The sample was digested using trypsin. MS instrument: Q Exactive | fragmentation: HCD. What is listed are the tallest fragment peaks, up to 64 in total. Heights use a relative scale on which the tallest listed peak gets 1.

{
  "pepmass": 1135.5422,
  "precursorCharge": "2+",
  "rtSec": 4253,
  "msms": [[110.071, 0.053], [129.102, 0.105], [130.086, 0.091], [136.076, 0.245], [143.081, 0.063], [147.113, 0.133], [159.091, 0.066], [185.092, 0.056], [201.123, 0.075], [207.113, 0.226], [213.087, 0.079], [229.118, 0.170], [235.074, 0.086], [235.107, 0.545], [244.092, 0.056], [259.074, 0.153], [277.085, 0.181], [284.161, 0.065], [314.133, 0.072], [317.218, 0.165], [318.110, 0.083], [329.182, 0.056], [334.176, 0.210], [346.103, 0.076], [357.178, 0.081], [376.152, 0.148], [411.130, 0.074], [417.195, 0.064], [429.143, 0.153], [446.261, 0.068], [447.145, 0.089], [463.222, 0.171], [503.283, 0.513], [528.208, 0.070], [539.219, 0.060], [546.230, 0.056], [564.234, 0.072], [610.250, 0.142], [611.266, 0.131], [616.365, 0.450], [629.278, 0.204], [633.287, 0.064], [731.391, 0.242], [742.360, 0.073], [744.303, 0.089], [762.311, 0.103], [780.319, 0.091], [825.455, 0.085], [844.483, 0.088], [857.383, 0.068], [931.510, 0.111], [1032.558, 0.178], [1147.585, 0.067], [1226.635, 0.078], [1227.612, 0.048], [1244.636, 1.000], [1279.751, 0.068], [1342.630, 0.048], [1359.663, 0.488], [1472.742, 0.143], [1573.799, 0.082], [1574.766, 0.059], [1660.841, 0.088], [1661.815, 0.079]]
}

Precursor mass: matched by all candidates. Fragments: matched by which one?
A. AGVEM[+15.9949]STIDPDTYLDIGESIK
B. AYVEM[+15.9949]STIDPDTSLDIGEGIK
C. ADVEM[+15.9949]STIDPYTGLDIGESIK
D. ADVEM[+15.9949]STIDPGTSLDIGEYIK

Answer: B

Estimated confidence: very high
Fragment assignments:
mz,ion
129.102,y1-H2O+
130.086,y1-NH3+
136.076,imm. Y
147.113,y1+
185.092,int DP-CO
201.123,int SL
207.113,a2+
213.087,int DP
229.118,int VE
235.074,int M[+15.9949]S
235.107,b2+
244.092,int GEG
259.074,int EM[+15.9949]-H2O
277.085,int EM[+15.9949]
314.133,int PDT
317.218,y3+
334.176,b3+
357.178,int IGEG
376.152,int VEM[+15.9949]
417.195,int STID
446.261,y4+
463.222,b4+
503.283,y5+
539.219,int YVEM[+15.9949]
610.250,b5+
616.365,y6+
629.278,int PDTSLD
633.287,b6-CH4SO+
731.391,y7+
780.319,b7-H2O+
844.483,y8+
931.510,y9+
1032.558,y10+
1147.585,y11+
1226.635,y12-H2O+
1227.612,y12-NH3+
1244.636,y12+
1342.630,y13-NH3+
1359.663,y13+
1472.742,y14+
1573.799,y15+
1660.841,y16+